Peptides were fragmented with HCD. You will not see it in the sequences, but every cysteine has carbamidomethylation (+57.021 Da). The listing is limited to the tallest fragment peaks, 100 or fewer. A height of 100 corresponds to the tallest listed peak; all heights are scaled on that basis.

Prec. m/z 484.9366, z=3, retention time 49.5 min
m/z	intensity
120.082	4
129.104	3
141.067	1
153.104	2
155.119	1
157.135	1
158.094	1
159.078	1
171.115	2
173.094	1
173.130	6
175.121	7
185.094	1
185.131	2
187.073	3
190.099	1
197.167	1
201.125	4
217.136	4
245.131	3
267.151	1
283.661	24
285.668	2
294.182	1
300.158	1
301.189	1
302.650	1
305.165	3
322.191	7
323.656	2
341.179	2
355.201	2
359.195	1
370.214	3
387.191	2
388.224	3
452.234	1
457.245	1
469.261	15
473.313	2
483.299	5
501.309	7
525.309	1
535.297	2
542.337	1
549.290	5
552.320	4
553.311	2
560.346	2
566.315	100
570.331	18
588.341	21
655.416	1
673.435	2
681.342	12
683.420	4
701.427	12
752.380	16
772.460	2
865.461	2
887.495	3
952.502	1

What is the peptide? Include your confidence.
KTASISIADPFFR 99%

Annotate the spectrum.
imm. F (120.082); int AS-18 (141.067); int IA-28 (157.135); y1-17 (158.094); int AS (159.078); int TA (173.094); int SI-28 (173.130); y1 (175.121); int IA (185.131); int AD (187.073); int SI (201.125); int PF-28 (217.136); int PF (245.131); y4^2+ (283.661); b6-18^2+ (285.668); int IAD (300.158); b3 (301.189); y2-17 (305.165); y2 (322.191); int ASIS (359.195); b4-18 (370.214); int SIAD (387.191); b4 (388.224); y3-17 (452.234); y3 (469.261); a5 (473.313); b5-18 (483.299); b5 (501.309); y4-17 (549.290); a6 (560.346); y4 (566.315); b6-18 (570.331); b6 (588.341); a7 (673.435); y5 (681.342); b7-18 (683.420); b7 (701.427); y6 (752.380); b8 (772.460); y7 (865.461); b9 (887.495); y8 (952.502)

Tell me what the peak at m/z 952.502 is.
The peak at m/z 952.502 is the ion y8, which here means the last 8 residues (SIADPFFR), charge 1+.

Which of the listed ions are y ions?
y1, y2, y3, y4, y5, y6, y7 and y8.